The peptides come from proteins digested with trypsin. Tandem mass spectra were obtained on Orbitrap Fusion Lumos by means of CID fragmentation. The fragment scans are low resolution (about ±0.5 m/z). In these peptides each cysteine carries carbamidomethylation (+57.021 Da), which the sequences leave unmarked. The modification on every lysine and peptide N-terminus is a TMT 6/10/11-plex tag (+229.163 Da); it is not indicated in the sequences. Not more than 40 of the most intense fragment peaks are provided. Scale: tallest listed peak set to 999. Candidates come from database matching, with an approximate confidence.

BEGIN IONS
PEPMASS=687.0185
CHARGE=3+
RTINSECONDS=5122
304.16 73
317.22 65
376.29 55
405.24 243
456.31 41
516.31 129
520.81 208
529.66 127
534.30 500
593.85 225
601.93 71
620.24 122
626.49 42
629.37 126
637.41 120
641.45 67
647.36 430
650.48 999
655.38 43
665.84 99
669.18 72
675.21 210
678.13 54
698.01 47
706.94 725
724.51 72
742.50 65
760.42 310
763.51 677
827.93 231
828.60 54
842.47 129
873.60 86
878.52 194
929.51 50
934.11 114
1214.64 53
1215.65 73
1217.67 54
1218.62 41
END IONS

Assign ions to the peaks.
304.16 y2 +ER, 405.24 y3 +T, 534.30 y4 +E, 647.36 y5 +L, 760.42 y6 +L, 873.60 y7 +L, 1217.67 y10 +SEQ, 317.22 b1 +S, 626.49 b4 +PPD, 842.47 b6 +SE, 929.51 b7 +S, 529.66 b8^2+ +E, 593.85 b9^2+ +Q, 650.48 b10^2+ +L, 706.94 b11^2+ +L, 763.51 b12^2+ +L, 827.93 b13^2+ +E, 878.52 b14^2+ +T, 516.31 y4-18, 629.37 y5-18, 742.50 y6-18, 520.81 b8-18^2+, 641.45 b10-18^2+, 698.01 b11-18^2+, 934.11 b15-18^2+, 1218.62 y10 isotope

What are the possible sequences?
{"SPPDSESEQLLLETER": "near certain, 99%"}

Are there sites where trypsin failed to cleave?
No site was missed.

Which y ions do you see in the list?
y2, y3, y4, y5, y6, y7 and y10.